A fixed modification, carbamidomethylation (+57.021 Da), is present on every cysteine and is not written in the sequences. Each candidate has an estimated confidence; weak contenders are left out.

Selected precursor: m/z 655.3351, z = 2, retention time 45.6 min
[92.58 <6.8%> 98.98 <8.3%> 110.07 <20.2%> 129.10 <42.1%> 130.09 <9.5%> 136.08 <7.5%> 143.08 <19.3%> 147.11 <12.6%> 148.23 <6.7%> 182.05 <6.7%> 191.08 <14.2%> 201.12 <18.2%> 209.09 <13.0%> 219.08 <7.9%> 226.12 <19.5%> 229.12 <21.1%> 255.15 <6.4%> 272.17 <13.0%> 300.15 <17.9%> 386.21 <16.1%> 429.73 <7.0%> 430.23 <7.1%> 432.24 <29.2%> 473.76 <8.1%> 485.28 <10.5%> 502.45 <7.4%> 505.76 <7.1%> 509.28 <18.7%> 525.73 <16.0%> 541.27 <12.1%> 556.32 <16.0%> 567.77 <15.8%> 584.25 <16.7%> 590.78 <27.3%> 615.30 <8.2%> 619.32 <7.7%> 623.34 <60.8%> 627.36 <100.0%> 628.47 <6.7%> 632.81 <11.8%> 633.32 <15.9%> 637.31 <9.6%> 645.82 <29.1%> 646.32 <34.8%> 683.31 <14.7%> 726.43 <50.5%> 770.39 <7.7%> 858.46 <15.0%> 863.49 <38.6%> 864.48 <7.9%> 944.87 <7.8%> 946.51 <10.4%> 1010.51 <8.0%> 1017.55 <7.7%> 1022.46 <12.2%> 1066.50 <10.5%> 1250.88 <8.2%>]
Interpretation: DIAM[Oxidation]HVAAVNPR (prob. 99%)
Molecular formula: C55H92N18O17S
Monoisotopic mass: 1308.6609 Da
Error: -4.0 ppm
Intensity explained: 62%
Bonds covered: 9 of 11
Protein's organism: Bacillus atrophaeus
Matched peaks: 272.17 -> y2, 386.21 -> y3, 485.28 -> y4, 556.32 -> y5, 627.36 -> y6, 726.43 -> y7, 863.49 -> y8, 432.24 -> y8++, 1010.51 -> y9, 505.76 -> y9++, 541.27 -> y10++, 229.12 -> b2, 300.15 -> b3, 584.25 -> b5, 683.31 -> b6, 255.15 -> y2-NH3, 946.51 -> y9-CH4SO, 473.76 -> y9-CH4SO++, 1017.55 -> y10-CH4SO, 509.28 -> y10-CH4SO++, 619.32 -> b6-CH4SO, 201.12 -> a2, 623.34 -> parent-CH4SO++, 646.32 -> parent-H2O++, 143.08 -> int. AA, 191.08 -> int. AM[Oxidation]-CO, 219.08 -> int. AM[Oxidation], 110.07 -> imm(H)

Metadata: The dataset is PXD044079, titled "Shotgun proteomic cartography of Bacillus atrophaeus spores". Sample organism: Bacillus atrophaeus ATCC 9372. The sample: strain: ATCC 9372; material: spores; extract: SDS-PAGE single band, trypsin digest. Digestion of the proteins employed trypsin. Instrument used: Q Exactive HF.